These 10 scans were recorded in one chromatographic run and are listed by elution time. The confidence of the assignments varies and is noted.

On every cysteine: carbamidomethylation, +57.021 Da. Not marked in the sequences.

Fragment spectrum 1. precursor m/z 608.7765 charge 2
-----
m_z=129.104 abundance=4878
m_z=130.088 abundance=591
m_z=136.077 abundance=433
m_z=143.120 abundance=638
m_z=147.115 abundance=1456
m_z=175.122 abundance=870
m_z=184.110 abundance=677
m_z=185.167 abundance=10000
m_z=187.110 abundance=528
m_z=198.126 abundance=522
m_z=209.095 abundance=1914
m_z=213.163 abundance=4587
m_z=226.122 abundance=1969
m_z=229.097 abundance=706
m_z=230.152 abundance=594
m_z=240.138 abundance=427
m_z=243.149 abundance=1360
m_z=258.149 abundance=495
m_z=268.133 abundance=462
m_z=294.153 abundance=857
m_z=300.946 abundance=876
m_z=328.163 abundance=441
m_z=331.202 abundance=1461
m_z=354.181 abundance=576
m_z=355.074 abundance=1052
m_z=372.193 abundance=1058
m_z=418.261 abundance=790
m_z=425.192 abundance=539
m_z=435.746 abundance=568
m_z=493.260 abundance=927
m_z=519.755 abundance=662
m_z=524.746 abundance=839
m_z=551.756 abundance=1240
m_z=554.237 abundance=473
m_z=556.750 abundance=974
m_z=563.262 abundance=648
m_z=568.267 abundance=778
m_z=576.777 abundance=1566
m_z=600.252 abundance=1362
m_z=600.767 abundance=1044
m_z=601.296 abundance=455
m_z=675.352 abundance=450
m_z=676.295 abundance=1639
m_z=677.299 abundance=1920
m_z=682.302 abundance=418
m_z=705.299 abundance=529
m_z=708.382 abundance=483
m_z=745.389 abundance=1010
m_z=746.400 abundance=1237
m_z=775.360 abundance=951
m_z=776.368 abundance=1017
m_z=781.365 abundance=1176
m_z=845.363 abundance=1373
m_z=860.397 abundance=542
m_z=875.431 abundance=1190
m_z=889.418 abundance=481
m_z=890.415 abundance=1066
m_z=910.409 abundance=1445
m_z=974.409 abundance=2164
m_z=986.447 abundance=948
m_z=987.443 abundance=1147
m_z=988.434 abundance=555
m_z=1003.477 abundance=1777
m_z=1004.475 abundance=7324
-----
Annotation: none
Assignment: not identified

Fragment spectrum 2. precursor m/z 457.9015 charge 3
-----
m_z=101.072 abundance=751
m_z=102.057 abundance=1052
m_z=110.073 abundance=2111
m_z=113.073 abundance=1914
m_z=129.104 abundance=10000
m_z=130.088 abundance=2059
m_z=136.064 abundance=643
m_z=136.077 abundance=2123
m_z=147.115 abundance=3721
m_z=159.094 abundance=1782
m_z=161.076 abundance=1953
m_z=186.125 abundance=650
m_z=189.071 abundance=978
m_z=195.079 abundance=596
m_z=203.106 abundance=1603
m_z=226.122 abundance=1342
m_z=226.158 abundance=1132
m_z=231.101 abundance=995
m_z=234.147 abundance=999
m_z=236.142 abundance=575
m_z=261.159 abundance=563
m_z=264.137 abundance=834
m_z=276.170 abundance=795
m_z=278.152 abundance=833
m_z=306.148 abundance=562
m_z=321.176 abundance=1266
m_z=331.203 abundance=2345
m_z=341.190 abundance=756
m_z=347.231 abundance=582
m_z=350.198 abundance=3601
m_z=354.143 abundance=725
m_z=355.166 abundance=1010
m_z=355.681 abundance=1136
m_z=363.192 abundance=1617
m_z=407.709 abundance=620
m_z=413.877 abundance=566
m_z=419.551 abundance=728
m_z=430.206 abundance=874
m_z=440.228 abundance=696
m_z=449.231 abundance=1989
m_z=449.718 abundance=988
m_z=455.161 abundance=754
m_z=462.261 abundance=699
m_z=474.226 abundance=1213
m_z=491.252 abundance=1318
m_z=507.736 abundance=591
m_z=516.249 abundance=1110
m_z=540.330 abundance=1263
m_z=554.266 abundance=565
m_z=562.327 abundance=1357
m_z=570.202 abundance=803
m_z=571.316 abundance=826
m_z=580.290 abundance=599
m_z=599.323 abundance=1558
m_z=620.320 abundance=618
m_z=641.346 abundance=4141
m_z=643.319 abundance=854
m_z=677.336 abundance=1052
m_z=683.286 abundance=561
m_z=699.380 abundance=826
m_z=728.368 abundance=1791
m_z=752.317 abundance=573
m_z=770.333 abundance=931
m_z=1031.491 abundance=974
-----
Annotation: none
Assignment: no peptide assigned

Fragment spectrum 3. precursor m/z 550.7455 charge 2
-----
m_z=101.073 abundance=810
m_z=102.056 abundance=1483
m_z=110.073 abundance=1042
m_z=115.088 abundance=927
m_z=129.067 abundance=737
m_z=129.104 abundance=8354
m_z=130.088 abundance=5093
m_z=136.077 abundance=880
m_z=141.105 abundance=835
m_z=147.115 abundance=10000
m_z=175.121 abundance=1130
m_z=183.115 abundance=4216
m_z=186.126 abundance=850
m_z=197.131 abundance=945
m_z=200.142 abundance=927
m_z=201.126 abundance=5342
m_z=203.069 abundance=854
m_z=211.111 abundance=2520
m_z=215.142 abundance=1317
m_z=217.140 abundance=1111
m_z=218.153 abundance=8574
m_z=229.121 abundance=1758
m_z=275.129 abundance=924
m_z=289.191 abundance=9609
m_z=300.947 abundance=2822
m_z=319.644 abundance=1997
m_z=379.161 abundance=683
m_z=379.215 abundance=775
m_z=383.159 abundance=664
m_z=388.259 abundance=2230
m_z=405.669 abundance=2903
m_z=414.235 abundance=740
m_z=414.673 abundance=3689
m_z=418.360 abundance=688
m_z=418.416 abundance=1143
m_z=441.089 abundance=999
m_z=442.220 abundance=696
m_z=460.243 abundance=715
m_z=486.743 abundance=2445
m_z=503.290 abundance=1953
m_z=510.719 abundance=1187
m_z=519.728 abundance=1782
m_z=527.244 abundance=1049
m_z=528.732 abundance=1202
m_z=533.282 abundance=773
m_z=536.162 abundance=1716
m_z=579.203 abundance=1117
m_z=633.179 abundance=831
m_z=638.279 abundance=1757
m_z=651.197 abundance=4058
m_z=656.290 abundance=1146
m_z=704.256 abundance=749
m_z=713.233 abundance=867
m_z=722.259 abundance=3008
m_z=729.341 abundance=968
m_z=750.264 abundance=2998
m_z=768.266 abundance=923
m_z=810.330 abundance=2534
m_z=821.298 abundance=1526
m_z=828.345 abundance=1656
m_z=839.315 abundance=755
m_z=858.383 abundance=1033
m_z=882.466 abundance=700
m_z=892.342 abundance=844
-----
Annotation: none
Assignment: unidentified

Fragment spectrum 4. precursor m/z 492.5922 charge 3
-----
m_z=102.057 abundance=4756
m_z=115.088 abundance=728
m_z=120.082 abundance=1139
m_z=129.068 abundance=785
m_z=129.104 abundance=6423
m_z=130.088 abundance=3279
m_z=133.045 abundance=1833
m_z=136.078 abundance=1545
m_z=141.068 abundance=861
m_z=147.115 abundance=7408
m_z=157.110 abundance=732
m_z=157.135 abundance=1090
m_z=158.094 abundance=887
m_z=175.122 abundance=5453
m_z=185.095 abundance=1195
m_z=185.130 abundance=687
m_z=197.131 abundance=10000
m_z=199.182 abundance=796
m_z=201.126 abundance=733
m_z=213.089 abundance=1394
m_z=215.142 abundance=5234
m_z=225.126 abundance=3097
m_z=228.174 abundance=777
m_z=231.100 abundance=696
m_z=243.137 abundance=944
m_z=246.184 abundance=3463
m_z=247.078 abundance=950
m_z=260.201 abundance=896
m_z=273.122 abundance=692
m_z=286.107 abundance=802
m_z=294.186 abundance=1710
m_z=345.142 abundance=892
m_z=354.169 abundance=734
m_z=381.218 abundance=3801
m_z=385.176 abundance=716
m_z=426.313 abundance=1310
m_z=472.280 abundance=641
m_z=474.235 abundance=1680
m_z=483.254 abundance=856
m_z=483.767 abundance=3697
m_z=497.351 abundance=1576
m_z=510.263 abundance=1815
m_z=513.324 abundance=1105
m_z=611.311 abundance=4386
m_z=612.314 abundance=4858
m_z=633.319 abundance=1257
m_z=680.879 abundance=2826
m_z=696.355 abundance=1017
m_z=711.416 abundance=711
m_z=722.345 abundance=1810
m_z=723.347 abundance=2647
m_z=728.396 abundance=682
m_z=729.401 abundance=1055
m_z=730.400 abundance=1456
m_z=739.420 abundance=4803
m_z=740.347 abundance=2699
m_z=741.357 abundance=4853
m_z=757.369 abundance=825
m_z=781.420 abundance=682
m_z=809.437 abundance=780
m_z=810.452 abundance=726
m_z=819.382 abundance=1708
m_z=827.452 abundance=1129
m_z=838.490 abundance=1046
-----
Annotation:
147.115: y1
129.104: y1-H2O
102.057: imm E
130.088: y1-NH3
133.045: imm C(cam)
819.382: y7
497.351: b5
426.313: b4
633.319: y5
260.201: y2
Assignment: KAIIACGEDEELK
Reliability: 0.90
Modified residues: only the fixed ones | Precursor error: +14.2 ppm

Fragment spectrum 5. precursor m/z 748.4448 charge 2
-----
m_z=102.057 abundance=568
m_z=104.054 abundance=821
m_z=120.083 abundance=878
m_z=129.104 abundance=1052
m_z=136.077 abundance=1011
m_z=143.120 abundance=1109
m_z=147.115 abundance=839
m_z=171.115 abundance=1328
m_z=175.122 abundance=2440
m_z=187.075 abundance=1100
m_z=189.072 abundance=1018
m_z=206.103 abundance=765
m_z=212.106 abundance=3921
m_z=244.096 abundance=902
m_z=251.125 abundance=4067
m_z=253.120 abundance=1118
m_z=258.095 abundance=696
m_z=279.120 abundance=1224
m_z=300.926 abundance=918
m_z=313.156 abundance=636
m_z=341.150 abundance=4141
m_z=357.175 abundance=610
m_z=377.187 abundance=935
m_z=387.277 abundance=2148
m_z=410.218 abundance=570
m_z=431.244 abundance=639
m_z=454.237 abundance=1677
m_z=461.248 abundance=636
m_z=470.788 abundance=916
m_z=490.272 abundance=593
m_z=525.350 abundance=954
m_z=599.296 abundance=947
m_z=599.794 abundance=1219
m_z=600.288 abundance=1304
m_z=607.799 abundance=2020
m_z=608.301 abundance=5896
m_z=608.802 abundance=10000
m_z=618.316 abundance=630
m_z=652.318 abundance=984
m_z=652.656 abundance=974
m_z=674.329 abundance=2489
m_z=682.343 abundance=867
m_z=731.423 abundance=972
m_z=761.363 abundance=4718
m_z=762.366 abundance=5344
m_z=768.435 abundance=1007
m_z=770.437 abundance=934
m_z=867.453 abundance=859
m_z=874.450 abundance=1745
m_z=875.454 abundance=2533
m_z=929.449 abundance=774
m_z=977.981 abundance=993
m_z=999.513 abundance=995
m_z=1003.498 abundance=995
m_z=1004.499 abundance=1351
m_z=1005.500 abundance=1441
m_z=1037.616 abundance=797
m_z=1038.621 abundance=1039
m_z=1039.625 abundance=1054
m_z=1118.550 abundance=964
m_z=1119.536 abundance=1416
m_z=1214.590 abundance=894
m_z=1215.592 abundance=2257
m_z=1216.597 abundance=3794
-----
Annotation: none
Assignment: unidentified

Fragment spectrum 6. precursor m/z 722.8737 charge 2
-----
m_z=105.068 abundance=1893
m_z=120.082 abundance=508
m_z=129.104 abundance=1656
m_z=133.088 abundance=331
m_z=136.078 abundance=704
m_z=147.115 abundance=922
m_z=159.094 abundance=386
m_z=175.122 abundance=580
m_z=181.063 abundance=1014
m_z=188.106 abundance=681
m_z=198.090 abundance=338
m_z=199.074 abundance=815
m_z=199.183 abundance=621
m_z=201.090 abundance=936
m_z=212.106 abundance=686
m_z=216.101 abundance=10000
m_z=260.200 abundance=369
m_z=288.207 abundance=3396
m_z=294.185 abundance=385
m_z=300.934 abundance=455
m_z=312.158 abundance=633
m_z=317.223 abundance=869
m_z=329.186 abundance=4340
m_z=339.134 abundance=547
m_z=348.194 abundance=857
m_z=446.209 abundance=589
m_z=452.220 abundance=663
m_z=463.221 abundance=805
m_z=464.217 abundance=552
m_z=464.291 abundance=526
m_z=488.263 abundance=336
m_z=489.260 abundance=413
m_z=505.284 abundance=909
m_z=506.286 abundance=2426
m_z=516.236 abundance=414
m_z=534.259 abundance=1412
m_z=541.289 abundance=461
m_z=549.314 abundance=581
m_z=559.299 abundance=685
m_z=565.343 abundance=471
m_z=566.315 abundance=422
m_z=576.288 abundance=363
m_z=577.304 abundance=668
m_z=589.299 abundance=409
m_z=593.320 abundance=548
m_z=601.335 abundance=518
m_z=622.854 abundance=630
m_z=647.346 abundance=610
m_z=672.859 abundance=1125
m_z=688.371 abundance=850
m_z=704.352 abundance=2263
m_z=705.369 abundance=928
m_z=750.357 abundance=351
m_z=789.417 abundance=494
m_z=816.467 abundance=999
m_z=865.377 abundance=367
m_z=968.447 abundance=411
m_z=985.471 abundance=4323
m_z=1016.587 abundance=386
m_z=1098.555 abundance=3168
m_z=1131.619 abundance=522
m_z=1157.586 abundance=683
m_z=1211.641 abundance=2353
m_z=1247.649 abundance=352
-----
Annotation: none
Assignment: not identified

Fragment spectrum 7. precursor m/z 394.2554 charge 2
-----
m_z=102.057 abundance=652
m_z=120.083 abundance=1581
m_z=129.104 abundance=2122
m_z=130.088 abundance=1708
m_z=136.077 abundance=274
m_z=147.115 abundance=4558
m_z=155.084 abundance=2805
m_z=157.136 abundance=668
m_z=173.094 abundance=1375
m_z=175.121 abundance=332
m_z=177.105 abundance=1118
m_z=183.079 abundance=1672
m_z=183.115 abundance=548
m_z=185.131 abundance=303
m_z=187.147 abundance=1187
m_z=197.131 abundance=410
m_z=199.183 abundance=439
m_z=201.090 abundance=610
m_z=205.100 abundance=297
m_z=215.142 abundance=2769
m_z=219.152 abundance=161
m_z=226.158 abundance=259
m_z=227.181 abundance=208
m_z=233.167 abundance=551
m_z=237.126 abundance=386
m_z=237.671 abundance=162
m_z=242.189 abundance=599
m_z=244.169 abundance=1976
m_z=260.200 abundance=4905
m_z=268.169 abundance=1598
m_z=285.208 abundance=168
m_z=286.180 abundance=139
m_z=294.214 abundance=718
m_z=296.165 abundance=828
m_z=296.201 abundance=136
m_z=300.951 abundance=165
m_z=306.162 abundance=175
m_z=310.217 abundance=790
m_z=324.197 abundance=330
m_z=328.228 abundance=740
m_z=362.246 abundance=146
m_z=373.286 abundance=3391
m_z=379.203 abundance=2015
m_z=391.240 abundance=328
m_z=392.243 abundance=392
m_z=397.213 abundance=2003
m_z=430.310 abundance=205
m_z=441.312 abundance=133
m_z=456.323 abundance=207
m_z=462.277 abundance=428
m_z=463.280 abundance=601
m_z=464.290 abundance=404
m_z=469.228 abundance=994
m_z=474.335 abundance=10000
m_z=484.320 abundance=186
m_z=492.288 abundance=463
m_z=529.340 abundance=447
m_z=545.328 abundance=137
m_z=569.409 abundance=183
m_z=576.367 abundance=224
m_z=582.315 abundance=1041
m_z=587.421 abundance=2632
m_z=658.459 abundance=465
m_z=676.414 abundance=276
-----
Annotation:
474.335: y4
260.200: y2
147.115: y1
373.286: y3
215.142: int IT
587.421: y5
129.104: y1-H2O
397.213: b4-H2O
130.088: y1-NH3
183.079: b2-H2O
173.094: a2
187.147: int IT-CO
296.165: b3-H2O
310.217: int ITI-H2O
328.228: int ITI
294.214: y5++
157.136: int AI-CO
102.057: a1
201.090: b2
242.189: y2-H2O
658.459: y6
197.131: int IT-H2O
185.131: int AI
456.323: y4-H2O
569.409: y5-H2O
285.208: y5-H2O++
237.671: y4++
286.180: a3
441.312: int ITIL
Assignment: EAITILK
Reliability: 0.50
Close rivals: EAITLLK (0.20); EALTLIK (0.20)

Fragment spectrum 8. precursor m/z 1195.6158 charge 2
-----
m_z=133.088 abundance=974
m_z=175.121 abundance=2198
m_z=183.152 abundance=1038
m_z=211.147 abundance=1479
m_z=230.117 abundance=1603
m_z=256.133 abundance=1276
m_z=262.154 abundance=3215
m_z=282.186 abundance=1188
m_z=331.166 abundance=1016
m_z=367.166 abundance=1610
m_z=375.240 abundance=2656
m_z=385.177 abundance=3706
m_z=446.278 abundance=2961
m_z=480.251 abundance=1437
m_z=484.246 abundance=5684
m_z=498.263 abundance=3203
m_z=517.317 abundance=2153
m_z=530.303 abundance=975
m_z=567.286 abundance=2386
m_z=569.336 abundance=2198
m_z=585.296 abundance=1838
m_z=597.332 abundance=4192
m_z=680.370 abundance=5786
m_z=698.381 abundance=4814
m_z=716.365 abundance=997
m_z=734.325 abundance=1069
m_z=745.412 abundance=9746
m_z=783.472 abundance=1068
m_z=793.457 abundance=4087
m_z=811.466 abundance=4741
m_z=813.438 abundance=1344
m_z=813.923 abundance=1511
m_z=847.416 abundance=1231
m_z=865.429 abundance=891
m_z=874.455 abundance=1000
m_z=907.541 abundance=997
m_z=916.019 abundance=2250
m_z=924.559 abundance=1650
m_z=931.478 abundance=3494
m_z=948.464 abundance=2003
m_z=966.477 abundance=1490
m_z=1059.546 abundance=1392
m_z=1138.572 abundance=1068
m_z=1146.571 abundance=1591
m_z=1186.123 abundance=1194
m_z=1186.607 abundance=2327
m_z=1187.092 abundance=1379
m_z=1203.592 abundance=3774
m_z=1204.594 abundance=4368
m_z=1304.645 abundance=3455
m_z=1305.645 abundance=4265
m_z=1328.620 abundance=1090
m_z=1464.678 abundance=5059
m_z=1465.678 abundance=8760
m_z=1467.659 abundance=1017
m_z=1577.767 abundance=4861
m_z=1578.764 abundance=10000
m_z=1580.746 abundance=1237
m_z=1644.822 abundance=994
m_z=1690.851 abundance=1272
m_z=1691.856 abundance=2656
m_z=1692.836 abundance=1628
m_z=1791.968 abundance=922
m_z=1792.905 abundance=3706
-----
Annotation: none
Assignment: unidentified

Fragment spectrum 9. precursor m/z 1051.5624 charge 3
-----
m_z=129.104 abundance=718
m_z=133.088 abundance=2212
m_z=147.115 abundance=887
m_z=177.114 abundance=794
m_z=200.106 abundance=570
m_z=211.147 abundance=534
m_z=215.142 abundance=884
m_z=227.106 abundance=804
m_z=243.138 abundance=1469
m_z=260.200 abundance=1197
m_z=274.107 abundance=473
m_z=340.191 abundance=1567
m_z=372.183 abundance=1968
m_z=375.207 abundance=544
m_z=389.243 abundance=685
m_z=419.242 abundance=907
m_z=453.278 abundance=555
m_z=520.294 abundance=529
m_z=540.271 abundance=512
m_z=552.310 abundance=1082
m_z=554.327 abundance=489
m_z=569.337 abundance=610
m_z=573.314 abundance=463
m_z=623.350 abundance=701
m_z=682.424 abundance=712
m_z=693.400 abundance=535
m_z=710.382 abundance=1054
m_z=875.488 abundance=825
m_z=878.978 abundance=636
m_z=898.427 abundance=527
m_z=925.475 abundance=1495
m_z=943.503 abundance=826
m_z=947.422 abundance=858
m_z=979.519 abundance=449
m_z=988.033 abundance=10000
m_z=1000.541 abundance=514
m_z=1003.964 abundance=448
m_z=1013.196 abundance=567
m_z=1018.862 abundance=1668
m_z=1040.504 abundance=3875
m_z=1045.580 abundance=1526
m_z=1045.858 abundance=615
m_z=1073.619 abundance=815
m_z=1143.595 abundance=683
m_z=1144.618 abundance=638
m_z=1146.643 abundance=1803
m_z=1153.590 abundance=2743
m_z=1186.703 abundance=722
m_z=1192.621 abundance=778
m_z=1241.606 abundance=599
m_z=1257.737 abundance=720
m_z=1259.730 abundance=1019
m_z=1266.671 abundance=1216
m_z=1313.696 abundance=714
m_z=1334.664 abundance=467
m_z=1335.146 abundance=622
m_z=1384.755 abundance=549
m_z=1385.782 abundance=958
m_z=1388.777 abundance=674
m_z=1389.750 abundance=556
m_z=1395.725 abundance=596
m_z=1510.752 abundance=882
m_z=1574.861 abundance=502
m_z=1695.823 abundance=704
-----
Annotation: none
Assignment: no reliable match

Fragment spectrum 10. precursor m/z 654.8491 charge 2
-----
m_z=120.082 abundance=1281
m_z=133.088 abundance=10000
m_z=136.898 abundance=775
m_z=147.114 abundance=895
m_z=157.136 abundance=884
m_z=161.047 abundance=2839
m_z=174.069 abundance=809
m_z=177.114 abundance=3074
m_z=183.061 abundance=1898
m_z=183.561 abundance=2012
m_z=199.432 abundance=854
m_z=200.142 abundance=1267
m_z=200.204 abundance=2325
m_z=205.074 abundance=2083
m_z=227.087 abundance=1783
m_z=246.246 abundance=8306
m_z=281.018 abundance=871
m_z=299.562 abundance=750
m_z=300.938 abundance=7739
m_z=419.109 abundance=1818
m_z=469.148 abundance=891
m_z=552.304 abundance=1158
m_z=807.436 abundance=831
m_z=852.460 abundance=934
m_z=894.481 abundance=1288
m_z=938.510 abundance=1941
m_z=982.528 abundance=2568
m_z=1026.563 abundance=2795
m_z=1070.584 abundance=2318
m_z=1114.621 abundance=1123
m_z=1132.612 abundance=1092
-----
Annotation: none
Assignment: no peptide assigned

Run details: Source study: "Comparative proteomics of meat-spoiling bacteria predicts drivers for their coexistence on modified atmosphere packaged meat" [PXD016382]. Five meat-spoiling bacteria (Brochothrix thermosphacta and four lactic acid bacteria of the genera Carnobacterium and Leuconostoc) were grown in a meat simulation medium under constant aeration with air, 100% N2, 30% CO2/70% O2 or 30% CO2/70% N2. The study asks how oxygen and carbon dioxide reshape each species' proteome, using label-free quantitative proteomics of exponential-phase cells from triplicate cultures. Experimental condition: material: bacterial cells; medium: meat simulation medium; time: exponential growth phase. Digest: trypsin. Spectra were recorded on Q Exactive HF-X using HCD fragmentation.